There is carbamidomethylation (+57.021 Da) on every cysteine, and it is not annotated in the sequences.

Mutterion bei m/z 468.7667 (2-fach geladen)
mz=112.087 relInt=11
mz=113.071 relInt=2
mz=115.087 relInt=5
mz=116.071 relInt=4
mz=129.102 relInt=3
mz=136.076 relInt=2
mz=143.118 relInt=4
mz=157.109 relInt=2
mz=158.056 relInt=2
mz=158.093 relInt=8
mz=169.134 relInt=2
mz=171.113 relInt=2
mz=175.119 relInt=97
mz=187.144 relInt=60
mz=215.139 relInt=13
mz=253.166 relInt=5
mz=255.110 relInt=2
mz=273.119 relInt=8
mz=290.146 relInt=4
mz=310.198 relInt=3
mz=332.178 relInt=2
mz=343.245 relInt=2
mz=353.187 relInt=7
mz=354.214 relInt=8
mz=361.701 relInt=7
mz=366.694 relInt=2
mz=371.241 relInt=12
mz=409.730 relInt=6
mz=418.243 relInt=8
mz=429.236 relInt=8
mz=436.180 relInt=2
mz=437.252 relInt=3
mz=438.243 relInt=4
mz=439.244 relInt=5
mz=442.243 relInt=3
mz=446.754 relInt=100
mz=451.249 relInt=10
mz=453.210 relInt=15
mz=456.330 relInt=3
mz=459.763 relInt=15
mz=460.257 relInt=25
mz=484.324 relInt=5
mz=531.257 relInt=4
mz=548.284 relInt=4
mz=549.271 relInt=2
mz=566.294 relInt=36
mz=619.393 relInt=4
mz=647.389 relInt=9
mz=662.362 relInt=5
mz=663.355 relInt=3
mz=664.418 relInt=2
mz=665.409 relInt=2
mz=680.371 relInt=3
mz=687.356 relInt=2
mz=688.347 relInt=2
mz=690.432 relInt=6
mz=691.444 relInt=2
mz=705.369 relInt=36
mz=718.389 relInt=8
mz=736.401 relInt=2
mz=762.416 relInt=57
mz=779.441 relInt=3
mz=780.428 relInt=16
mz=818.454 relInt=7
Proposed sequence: TLRLYDR
Confidence: near certain
Competing matches: none
Modifications: none
Chemical formula: C41H69N13O12
Calculated mass: 935.5189 Da
Share of listed intensity explained: 67%
Backbone bonds with an ion: 6 of 6
Observed mass: 935.519 Da
What each peak is: 112.09 = Imm-R-NH3 | 136.08 = Imm-Y | 157.11 = y1-H2O | 158.09 = y1-NH3 | 175.12 = y1 | 187.14 = a2 | 215.14 = b2 | 273.12 = y2-NH3 | 290.15 = y2 | 343.25 = a3 | 353.19 = y5-NH3²⁺ | 354.21 = b3-NH3 | 361.70 = y5²⁺ | 371.24 = b3 | 409.73 = y6-NH3²⁺ | 418.24 = y6²⁺ | 436.18 = y3-NH3 | 453.21 = y3 | 456.33 = a4 | 459.76 = precursor-H2O²⁺ | 460.26 = precursor-NH3²⁺ | 484.32 = b4 | 548.28 = y4-H2O | 549.27 = y4-NH3 | 566.29 = y4 | 619.39 = a5 | 647.39 = b5 | 705.37 = y5-NH3 | 762.42 = b6 | 818.45 = y6-NH3

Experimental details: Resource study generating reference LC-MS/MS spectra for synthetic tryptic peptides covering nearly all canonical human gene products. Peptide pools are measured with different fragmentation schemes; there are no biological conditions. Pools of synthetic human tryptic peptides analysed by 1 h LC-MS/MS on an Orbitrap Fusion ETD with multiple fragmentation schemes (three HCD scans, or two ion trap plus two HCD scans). Sample conditions: run type: standard. Fragmentation method: HCD. These are synthetic peptides, not a digest.